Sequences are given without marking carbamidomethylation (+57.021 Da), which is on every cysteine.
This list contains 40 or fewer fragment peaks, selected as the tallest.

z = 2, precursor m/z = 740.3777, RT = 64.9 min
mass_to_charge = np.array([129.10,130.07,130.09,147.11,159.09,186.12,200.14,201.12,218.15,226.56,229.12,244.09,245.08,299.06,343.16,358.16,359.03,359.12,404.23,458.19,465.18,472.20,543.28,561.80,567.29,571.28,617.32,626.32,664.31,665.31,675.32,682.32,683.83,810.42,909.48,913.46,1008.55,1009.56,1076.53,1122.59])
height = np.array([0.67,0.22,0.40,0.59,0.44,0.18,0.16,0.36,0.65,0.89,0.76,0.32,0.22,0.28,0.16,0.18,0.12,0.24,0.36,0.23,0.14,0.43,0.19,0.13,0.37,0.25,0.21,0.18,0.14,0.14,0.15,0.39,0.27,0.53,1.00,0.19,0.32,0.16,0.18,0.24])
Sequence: LDENVVKDYWAK [99%]
Mods: none
Chemical formula: C68H102N16O21
Theoretical neutral mass: 1478.7405 Da
Precursor error: +0.2 ppm
Share of listed intensity explained: 85%
Cleavages seen: 11 of 11
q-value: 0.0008
Precursor neutral mass: 1478.741 Da
Specificity: one end was not made by the enzyme
Matched peaks: {"y1-H2O": 129.10, "y1-NH3": 130.09, "y1": 147.11, "imm(W)": 159.09, "y2-H2O": 200.14, "a2": 201.12, "y2": 218.15, "b2": 229.12, "internal EN": 244.09, "internal DE": 245.08, "internal ENV": 343.16, "b3": 358.16, "internal DEN": 359.12, "y3": 404.23, "internal DENV": 458.19, "internal DYW": 465.18, "b4": 472.20, "a5": 543.28, "y9++": 561.80, "y4": 567.29, "b5": 571.28, "y10-H2O++": 617.32, "y10++": 626.32, "y5-H2O": 664.31, "y11-NH3++": 675.32, "y5": 682.32, "y11++": 683.83, "y6": 810.42, "y7": 909.48, "b8": 913.46, "y8": 1008.55, "b9": 1076.53, "y9": 1122.59}

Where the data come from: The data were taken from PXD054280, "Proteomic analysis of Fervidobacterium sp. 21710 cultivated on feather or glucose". Sample details: organism: Fervidobacterium sp; strain: DSM 21710; genome: CP126500. The peptides result from digestion with trypsin. Data were collected on Orbitrap Exploris 480.